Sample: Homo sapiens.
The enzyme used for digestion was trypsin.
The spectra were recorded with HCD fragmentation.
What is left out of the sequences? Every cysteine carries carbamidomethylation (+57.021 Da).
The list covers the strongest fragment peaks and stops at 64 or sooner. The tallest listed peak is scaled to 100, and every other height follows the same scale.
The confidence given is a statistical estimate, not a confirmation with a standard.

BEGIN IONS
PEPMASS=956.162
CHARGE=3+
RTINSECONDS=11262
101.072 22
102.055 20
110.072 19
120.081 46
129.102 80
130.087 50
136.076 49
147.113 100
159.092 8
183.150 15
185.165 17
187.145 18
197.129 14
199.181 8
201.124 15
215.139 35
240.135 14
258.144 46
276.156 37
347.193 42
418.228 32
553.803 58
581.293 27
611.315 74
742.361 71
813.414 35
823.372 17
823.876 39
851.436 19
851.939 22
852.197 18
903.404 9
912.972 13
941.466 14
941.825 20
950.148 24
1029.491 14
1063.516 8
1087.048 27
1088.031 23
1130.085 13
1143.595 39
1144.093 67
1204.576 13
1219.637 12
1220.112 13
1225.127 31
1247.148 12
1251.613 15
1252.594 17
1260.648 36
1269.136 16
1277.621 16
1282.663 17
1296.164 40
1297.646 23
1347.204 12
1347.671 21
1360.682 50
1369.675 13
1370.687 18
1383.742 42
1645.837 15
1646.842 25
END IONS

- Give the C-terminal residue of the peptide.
  Residue: lysine (K).

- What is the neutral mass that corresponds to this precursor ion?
  Taking the proton mass 1.00728 off the m/z and then multiplying by 3 gives 2865.464 Da.

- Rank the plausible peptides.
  {"LTVDSAIARDLIDFDDRQQIYAAEK": "99%"}

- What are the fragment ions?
  101.07: imm Q
102.06: imm E
120.08: imm F
129.10: y1-H2O
130.09: y1-NH3
136.08: imm Y
147.11: y1
187.15: a2
197.13: b2-H2O
201.12: int TV
215.14: b2
258.14: y2-H2O
276.16: y2
347.19: y3
418.23: y4
553.80: y9(2+)
581.29: y5
611.32: y10(2+)
742.36: y12(2+)
912.97: y15(2+)
950.15: precursor-H2O(3+)
1087.05: b19(2+)
1143.60: b20(2+)
1144.09: b20(2+) M+1
1219.64: y21(2+)
1225.13: b21(2+)
1260.65: b22(2+)
1296.16: b23(2+)
1360.68: b24(2+)
1383.74: b13
1645.84: b15
1646.84: b15 M+1

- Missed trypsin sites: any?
  2 missed: after R9 and R17.

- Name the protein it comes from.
  Desmoplakin (DSP, P15924), residues 2067 to 2091.